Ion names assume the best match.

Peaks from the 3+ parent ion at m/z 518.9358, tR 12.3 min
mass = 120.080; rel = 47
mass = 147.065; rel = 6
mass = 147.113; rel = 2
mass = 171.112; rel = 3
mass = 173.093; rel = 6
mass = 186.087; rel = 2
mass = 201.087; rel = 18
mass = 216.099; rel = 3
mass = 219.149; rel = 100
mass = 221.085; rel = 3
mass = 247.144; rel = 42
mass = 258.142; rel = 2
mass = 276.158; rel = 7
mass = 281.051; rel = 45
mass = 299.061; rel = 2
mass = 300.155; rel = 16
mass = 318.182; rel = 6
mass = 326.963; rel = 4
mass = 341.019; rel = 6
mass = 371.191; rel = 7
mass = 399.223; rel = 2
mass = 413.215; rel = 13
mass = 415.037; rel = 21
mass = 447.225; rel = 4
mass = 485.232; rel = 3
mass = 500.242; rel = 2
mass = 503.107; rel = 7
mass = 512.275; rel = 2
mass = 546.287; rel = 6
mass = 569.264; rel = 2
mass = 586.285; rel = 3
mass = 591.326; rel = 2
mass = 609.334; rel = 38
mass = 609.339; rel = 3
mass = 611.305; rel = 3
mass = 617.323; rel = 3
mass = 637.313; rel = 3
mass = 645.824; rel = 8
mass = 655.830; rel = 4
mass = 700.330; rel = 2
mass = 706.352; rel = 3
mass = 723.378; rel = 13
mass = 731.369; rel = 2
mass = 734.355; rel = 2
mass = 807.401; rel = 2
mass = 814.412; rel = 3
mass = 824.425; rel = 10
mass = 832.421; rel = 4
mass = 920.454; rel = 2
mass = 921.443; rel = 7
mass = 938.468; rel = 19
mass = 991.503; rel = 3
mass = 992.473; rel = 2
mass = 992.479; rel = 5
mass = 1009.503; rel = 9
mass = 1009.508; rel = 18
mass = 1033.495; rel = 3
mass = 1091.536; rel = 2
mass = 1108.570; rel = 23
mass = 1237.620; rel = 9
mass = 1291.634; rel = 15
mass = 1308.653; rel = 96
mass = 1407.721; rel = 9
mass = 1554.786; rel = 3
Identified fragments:
- 120.080: F immonium
- 147.113: y1
- 171.112: int. VA
- 173.093: int. AE-CO
- 186.087: int. AN
- 201.087: int. AE
- 216.099: int. NT
- 219.149: a2
- 247.144: b2
- 258.142: y2-H2O
- 276.158: y2
- 300.155: int. VAE
- 318.182: b3
- 371.191: int. AEVA
- 399.223: int. VAEV
- 413.215: y3
- 447.225: b4
- 512.275: y4
- 546.287: b5
- 591.326: y5-H2O
- 609.334: y5
- 617.323: b6
- 645.824: y12-H2O^2
- 706.352: y6-NH3
- 723.378: y6
- 731.369: b7
- 807.401: y7-NH3
- 814.412: b8-H2O
- 824.425: y7
- 832.421: b8
- 920.454: y8-H2O
- 921.443: y8-NH3
- 938.468: y8
- 991.503: y9-H2O
- 992.479: y9-NH3
- 1009.508: y9
- 1091.536: y10-NH3
- 1108.570: y10
- 1237.620: y11
- 1291.634: y12-NH3
- 1308.653: y12
- 1407.721: y13
- 1554.786: precursor
Rank 1: FVAEVANTNPVHEK (0.99)
Modifications: none
Formula: C69H107N19O22
Mass error: +1.1 ppm
Share of listed intensity explained: 81%
Backbone bonds with an ion: 13 of 13
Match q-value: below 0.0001
Neutral mass: 1553.786 Da

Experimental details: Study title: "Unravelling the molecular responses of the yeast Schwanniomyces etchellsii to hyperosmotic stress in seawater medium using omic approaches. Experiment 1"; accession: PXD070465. The sample: organism: Schwanniomyces etchellsii; strain: CECT 11406; material: yeast cells. Protein digestion was performed with trypsin. Spectrometer: TripleTOF 6600+.